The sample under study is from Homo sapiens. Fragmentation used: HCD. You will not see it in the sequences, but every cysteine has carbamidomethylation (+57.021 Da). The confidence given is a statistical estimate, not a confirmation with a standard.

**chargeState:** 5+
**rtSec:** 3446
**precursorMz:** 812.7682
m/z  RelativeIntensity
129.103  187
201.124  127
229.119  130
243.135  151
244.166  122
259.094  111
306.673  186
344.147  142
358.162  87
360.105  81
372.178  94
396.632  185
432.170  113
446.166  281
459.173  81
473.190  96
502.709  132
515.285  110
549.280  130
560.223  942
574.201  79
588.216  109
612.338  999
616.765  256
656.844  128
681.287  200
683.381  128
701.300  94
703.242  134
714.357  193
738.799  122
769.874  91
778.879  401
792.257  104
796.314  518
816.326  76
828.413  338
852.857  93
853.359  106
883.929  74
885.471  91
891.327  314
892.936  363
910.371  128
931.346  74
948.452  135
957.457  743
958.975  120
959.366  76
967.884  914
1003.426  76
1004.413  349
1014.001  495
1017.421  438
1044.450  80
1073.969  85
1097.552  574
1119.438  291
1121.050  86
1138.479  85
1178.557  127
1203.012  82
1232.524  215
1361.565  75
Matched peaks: 129.103 is y1-H2O, 201.124 is int ID-CO, 229.119 is int ID, 243.135 is int IE, 244.166 is y2, 259.094 is int EE, 306.673 is y6 2+, 344.147 is int DDL, 358.162 is int DIE, 360.105 is int EDD, 372.178 is int IEE, 396.632 is b7 2+, 446.166 is b8 2+, 459.173 is int DDLD, 473.190 is int DIED, 502.709 is b9 2+, 515.285 is y5, 549.280 is y11 2+, 560.223 is b10 2+, 612.338 is y6, 616.765 is b11 2+, 656.844 is y13 2+, 681.287 is b12 2+, 683.381 is y7, 714.357 is y14 2+, 738.799 is b13 2+, 769.874 is y15-H2O 2+, 778.879 is y15 2+, 792.257 is b7, 796.314 is b14 2+, 828.413 is y16 2+, 852.857 is b15 2+, 853.359 is b15 2+ isotope, 883.929 is y17-H2O 2+, 885.471 is y9, 891.327 is b8, 892.936 is y17 2+, 910.371 is b16 2+, 948.452 is y18-H2O 2+, 957.457 is y18 2+, 967.884 is b17 2+, 1004.413 is b9, 1014.001 is y19 2+, 1017.421 is b18 2+, 1073.969 is b19 2+, 1097.552 is y11, 1119.438 is b10, 1121.050 is y21 2+, 1138.479 is b20 2+, 1178.557 is y22 2+, 1203.012 is b21 2+, 1232.524 is b11, 1361.565 is b12
Top candidate: HDGHDDDVIDIEDDLDDVIEEVEDSKPDTTAPPSSPK (firm)
Precursor error: +4.2 ppm
Intensity explained: 93%
Bond coverage: 24 of 36
Source protein: Calnexin (CANX, P27824)
Protein positions: 21-57
Measured neutral mass: 4058.805 Da
Order not shown by the fragments: H1-D7, S25-K26, P27-D28, P33-S35, P36-K37